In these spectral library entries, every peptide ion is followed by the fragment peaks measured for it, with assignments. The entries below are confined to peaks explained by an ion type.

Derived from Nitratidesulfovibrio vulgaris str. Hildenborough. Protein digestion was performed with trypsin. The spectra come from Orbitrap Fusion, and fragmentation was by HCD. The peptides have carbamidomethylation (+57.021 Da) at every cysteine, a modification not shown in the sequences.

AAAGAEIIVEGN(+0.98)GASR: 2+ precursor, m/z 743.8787
x 258.110 height 13.6 ann internal GAE
x 271.141 height 23.4 ann b4
x 390.211 height 27.9 ann y4
x 556.314 height 14.7 ann a7
x 562.263 height 23.5 ann y6
x 584.305 height 17.3 ann b7
x 691.304 height 28.0 ann y7
x 790.374 height 100.0 ann y8
x 903.456 height 89.2 ann y9
x 1016.546 height 49.9 ann y10
x 1145.593 height 43.5 ann y11
Certainty: strong, 95%